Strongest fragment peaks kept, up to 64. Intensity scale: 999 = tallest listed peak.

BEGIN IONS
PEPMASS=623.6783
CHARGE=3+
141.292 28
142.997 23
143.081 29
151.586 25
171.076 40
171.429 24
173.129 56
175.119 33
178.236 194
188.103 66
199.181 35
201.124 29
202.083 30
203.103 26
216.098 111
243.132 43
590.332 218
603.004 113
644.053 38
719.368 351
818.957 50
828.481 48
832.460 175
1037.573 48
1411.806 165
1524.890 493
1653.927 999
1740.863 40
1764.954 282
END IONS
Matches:
  NTEINRPVLIETSNIR | good
Modified residues: none; Calculated mass: 1868.0116 Da; Bond coverage: 7 of 15; Protein match: Uncharacterized protein LOC113504920 (LOC113504920, A0A7E5WSF7); Species: Trichoplusia ni
Fragment annotation:
- 175.12: y1
- 590.33: y5
- 719.37: y6
- 832.46: y7
- 1411.81: y12
- 1524.89: y13
- 1653.93: y14
- 216.10: b2
- 1037.57: b9
- 818.96: y14-17^2
- 188.10: a2
- 202.08: internal SN
- 243.13: internal EI

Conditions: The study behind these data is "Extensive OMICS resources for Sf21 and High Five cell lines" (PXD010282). Organisms in this study: Spodoptera frugiperda and Trichoplusia ni. Recorded for this sample: strain: High Five; material: cells; extract: tryptic peptides, high pH reversed-phase prefractionated; method: MaxQuant Andromeda peak list, HCD FTMS. Digestion of the proteins employed trypsin. Processing: isotope clusters collapsed and converted to charge 1; other peaks left as measured.